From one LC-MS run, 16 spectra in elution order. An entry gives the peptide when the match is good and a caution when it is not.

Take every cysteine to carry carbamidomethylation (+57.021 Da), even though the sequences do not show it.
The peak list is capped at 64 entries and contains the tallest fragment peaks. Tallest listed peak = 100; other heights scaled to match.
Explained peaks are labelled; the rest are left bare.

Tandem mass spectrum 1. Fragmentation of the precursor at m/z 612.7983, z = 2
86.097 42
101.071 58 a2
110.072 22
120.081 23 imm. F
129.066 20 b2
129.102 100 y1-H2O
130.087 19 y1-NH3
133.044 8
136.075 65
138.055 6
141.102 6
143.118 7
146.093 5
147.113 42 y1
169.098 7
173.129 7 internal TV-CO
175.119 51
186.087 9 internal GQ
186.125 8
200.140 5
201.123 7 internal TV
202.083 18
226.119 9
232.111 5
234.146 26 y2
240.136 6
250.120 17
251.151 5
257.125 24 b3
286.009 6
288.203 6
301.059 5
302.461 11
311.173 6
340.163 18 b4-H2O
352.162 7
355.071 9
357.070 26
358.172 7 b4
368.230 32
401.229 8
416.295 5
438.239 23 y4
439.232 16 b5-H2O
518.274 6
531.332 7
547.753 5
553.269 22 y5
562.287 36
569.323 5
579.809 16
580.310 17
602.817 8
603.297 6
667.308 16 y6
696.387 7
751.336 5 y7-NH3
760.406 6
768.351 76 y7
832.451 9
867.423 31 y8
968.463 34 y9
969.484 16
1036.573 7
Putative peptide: AGQTVTNN(+0.98)GFSK (confident, 98%)
Monoisotopic mass: 1223.5782 Da | Order taken from the database: A1-G2, G9-F10

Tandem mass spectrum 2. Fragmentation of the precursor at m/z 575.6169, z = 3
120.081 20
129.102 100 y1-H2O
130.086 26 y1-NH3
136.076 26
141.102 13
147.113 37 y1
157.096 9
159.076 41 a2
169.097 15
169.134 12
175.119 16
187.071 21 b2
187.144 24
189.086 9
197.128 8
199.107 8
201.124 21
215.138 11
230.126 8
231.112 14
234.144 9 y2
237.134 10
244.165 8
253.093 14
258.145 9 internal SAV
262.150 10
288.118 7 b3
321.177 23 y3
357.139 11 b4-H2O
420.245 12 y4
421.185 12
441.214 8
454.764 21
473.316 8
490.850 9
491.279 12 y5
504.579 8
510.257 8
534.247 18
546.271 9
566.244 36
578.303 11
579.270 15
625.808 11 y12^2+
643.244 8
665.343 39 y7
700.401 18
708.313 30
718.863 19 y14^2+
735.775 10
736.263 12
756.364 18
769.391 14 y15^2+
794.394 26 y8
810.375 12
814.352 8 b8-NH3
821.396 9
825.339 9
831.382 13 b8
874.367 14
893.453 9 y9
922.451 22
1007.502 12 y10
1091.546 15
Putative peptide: DATSVDKNVESSAVSSK at M+1 (confident, 99%)
Monoisotopic mass: 1722.8272 Da | Order taken from the database: D1-A2, S4-V5, D6-K7

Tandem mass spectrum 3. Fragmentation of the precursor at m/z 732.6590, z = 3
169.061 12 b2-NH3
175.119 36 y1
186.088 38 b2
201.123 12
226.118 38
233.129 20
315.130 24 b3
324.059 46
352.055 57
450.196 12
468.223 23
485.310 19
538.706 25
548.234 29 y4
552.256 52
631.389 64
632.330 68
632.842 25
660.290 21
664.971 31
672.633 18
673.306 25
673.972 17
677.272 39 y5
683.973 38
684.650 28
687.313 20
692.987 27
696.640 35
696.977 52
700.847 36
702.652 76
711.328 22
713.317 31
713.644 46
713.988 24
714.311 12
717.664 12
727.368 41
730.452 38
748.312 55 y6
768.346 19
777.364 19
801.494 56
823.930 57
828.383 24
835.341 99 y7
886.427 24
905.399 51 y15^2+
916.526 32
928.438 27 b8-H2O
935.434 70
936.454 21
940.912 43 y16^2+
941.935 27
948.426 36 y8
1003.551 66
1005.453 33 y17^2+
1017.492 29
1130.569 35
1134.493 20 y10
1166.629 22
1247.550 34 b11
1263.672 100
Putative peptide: ANEAFERQDGELSAEDEER at M+1 (confident, 99%)
Monoisotopic mass: 2193.9410 Da | Order taken from the database: A1-N2, F5-D9, G10-E11, D16-E18

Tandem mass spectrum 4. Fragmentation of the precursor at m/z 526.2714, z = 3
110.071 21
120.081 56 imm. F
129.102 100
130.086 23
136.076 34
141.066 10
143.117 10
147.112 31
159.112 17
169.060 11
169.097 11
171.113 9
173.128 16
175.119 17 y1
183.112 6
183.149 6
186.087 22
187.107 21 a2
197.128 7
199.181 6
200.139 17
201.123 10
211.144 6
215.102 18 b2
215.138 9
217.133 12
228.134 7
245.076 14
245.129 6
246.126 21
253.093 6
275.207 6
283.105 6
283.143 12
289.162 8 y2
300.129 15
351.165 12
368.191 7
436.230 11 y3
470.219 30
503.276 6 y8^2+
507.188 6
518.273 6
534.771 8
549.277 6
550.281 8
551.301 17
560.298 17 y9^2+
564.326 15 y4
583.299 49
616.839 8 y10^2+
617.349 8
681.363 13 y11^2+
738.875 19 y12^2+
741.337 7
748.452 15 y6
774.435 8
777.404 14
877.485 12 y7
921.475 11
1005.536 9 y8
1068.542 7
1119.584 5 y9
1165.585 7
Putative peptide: VDELNQEAIKFNR at M+1 (probable, 90%)
Monoisotopic mass: 1574.8053 Da | Order taken from the database: A8-I9

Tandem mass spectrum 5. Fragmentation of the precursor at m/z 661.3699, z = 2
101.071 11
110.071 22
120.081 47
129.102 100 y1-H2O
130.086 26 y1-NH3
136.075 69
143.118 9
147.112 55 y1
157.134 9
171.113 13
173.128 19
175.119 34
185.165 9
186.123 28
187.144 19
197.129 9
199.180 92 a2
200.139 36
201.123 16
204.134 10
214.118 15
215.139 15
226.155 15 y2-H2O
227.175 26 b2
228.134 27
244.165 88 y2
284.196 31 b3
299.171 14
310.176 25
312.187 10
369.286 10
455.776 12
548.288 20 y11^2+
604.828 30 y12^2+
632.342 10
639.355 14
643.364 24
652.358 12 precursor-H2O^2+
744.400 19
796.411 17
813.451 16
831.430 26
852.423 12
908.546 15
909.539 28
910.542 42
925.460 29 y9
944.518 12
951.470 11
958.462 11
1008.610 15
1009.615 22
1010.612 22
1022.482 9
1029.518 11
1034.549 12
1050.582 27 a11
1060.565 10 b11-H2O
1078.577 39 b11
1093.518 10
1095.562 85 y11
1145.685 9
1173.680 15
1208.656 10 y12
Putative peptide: IIGIEGTAISTPK plus a sodium ion in place of a proton (+21.982 Da), site not determined (probable, 90%)

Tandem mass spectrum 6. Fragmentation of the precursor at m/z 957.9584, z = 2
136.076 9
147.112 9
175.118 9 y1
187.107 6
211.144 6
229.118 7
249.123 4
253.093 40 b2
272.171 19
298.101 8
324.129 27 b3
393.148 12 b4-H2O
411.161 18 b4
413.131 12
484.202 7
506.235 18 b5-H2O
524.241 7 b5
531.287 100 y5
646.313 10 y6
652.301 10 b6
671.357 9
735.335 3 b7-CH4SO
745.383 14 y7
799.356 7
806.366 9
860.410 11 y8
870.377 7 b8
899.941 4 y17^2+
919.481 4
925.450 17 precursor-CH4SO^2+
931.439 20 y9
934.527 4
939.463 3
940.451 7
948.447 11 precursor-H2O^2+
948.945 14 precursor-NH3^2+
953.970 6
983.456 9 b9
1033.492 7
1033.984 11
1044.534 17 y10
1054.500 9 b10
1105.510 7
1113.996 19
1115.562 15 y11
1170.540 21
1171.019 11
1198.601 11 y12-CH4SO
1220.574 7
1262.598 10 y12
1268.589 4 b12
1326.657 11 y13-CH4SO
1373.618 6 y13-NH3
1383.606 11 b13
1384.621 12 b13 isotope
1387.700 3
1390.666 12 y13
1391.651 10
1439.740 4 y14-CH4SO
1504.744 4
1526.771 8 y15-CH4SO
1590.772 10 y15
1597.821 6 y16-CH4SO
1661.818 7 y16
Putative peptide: DHASIQM(+15.99)ALADVDPTTGR at M+1 (confident, 99%)
Monoisotopic mass: 1912.8949 Da | Order taken from the database: P14-G17

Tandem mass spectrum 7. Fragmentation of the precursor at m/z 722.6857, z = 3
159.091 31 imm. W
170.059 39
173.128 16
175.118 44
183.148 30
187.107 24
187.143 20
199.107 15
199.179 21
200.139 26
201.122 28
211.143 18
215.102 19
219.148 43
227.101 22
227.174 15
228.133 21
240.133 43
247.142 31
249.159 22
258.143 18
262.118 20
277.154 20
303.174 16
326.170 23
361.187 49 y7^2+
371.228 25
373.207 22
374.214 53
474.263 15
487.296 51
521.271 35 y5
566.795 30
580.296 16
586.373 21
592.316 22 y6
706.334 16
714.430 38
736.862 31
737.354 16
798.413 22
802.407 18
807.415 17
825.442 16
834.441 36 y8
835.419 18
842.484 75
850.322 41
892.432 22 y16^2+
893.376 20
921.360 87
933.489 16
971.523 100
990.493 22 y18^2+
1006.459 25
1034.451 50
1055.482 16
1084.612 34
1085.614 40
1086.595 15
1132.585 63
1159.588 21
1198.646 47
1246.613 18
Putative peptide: WPVEEQ(+0.98)DGKYVLEAPGGYK (likely, 75%); alternatively other (unlikely, 25%)

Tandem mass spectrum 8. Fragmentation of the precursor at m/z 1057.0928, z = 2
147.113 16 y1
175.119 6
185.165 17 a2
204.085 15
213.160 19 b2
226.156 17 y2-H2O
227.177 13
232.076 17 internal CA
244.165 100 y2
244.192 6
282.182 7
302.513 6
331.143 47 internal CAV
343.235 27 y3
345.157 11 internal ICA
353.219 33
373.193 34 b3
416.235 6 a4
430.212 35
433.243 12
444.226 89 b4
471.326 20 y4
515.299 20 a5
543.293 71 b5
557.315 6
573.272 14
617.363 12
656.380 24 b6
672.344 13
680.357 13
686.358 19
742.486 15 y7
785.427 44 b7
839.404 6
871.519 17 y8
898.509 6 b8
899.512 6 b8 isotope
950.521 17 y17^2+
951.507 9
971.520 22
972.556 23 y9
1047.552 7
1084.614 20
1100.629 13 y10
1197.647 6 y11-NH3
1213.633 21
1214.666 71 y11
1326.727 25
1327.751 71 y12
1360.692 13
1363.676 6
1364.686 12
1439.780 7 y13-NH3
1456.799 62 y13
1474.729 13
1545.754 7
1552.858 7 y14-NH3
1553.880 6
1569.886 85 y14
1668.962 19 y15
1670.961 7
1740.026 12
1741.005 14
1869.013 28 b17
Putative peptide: VICAVLEINQTETGIKVPK at M+1 (confident, 99%)
Monoisotopic mass: 2111.1660 Da | Order taken from the database: V1-I2, T13-I15

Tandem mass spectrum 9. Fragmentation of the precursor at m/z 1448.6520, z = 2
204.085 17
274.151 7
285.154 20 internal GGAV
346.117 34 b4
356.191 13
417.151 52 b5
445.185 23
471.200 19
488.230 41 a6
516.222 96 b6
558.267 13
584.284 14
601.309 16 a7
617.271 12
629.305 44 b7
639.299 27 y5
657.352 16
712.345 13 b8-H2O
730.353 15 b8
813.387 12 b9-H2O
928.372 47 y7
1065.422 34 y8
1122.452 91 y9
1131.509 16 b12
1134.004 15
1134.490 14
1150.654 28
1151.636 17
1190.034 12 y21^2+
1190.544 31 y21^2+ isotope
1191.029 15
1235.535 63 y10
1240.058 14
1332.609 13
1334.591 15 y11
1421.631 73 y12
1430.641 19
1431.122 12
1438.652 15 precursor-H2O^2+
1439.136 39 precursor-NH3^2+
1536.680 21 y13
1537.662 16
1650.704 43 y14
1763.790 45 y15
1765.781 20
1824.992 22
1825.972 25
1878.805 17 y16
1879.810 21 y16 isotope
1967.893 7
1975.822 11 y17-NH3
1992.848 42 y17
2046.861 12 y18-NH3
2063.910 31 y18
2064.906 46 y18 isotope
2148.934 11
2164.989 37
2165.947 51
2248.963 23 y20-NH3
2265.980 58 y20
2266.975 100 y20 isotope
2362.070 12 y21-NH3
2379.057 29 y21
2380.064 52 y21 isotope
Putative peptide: ACGGAVITTANDINDSVLGHCESFEEK at M+2 (probable, 85%); alternatively ACGGAVITTAN(+0.98)DINDSVLGHCESFEEK at M+1 (unlikely, 15%)
Deamidation and a 13C precursor both add about 1 Da.
Monoisotopic mass: 2893.2858 Da | Order taken from the database: A1-G4, C21-E22, S23-K27

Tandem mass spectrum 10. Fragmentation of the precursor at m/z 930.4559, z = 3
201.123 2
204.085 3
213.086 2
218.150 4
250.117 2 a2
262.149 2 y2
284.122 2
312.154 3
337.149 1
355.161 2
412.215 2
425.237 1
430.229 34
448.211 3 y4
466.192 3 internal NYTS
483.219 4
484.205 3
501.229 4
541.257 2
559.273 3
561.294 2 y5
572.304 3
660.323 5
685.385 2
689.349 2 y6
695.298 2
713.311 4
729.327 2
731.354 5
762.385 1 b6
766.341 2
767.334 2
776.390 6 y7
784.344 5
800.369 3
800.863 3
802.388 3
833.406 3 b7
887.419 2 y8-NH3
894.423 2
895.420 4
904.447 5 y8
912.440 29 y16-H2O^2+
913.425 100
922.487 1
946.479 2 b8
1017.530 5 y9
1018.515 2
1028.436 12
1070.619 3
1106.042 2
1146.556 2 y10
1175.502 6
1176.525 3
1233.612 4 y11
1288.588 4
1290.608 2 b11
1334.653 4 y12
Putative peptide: NYQDKLALTENYTSELQSQLGESR at M+2 (confident, 98%)
Monoisotopic mass: 2786.3359 Da | Order taken from the database: N1-L6, T9-N11, G21-E22, S23-R24

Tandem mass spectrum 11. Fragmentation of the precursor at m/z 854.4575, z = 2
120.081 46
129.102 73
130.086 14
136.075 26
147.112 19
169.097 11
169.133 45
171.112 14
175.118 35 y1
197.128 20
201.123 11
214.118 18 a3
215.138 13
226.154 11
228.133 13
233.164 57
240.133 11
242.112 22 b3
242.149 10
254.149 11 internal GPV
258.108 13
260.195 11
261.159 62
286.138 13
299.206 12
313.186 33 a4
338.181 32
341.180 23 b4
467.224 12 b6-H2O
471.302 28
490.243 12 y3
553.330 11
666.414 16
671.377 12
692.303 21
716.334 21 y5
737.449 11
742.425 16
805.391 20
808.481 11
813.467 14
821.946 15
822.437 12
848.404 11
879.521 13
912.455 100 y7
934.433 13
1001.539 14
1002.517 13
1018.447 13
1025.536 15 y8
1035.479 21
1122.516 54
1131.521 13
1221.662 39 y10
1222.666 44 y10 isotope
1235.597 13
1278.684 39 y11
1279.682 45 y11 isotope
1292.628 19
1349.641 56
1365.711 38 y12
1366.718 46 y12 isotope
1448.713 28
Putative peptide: SGPVSGPVIPVPEWER at M+2 (confident, 99%)
Monoisotopic mass: 1704.8835 Da | Order taken from the database: S1-P3, P7-V8, P10-V11, P12-E13, W14-E15

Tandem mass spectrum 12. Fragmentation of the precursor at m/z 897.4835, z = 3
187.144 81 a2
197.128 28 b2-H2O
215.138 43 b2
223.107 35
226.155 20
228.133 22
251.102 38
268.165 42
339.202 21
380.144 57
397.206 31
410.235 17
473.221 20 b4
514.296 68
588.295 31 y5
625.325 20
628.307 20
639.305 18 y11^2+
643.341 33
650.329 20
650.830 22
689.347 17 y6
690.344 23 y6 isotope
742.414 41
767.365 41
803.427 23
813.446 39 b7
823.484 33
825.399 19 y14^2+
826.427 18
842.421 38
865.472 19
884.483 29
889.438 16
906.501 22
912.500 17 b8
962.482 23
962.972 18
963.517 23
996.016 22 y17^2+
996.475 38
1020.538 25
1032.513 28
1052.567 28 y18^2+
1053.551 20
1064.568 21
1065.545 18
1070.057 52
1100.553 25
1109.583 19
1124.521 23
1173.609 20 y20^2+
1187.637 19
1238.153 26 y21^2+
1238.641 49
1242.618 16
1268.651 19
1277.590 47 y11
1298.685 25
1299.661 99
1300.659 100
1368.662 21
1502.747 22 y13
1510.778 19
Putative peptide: TLEELLNVKFPKPTEFNTPETNK at M+1 (probable, 90%)
Monoisotopic mass: 2688.4010 Da | Order taken from the database: T1-L2, P11-K12, P13-N17, P19-K23

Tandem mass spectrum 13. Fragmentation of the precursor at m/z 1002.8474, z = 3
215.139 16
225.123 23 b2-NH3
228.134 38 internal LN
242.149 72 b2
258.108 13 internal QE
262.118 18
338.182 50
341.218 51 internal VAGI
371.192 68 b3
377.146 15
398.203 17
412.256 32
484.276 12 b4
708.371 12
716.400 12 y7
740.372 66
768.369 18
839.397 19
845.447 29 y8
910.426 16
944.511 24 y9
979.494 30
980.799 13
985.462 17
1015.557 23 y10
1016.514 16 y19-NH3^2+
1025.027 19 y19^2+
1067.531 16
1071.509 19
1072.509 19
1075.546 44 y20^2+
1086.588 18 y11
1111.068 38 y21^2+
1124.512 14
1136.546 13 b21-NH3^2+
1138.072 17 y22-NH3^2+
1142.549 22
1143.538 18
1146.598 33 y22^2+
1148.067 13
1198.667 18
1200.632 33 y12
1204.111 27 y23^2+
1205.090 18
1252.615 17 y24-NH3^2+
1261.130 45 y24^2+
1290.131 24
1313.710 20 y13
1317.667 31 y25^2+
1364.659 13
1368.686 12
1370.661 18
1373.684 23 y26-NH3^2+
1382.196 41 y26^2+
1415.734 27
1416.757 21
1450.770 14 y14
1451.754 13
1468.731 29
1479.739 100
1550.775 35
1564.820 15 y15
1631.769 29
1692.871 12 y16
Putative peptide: LQELNDAATNEIQNHLNAAVENSVAGIR at M+2 (confident, 99%)
Monoisotopic mass: 3003.5010 Da | Order taken from the database: L1-Q2, N10-I12, N22-R28

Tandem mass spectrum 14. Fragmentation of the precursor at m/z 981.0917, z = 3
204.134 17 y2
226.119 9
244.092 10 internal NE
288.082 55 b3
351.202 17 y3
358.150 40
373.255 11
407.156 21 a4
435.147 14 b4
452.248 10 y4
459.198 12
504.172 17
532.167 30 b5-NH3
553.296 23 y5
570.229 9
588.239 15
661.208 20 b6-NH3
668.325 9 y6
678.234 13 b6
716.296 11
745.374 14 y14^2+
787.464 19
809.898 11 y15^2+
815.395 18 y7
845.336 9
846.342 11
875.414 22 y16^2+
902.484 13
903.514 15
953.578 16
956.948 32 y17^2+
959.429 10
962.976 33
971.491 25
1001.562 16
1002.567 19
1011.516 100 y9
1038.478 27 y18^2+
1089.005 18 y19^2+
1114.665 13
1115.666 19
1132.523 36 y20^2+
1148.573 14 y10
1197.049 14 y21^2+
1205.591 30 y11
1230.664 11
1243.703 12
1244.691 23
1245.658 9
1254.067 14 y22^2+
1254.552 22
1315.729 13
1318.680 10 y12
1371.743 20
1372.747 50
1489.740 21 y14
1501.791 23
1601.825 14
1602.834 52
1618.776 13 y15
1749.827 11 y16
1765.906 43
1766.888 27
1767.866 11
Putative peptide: N(+0.98)GDFNESTYYMEGNLGHPVFDTTFGK (probable, 95%)
Monoisotopic mass: 2940.2549 Da | Order taken from the database: N1-D3, G13-N14, P18-V19, G25-K26

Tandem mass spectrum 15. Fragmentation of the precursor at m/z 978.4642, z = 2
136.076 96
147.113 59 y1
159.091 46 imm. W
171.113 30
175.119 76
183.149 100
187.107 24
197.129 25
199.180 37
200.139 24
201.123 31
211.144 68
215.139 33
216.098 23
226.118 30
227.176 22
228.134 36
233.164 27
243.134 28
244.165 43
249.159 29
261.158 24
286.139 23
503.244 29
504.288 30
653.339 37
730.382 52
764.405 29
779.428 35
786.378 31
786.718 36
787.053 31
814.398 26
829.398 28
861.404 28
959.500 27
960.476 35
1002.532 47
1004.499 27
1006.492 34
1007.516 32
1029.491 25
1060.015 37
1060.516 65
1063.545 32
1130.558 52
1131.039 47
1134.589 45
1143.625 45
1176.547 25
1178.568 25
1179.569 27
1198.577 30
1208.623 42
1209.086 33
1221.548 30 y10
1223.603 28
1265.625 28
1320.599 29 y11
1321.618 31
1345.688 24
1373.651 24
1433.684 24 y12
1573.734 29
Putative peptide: CFTLLVIDDQNTDWSK at M+1 (possible, 45%); alternatively other (possible, 55%)

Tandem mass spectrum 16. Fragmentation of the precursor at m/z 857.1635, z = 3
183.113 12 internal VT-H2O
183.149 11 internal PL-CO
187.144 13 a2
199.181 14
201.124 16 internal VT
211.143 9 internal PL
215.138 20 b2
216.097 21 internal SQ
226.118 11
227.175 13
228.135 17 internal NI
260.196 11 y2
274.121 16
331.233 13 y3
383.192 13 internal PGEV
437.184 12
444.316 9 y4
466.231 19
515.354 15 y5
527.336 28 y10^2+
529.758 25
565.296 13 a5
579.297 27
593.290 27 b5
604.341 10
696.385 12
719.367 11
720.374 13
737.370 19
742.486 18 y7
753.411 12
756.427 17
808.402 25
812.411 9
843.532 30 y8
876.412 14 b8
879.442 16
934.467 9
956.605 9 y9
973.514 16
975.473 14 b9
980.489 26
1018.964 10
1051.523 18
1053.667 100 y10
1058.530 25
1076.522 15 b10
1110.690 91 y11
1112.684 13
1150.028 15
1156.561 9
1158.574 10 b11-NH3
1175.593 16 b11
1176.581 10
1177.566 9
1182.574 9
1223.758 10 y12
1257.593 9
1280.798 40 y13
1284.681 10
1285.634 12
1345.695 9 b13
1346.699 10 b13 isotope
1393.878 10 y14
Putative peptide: ITSQYPGEVTVLGLGPLTNIALAIK at M+1 (confident, 99%)
Monoisotopic mass: 2567.4574 Da | Order taken from the database: I1-T2, S3-Y5, P6-E8, N19-I20, I24-K25

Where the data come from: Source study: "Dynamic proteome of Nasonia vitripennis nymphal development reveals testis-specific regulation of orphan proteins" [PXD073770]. Taxon: Nasonia vitripennis. Proteolysis was carried out with trypsin. The peptides were measured on Q Exactive HF.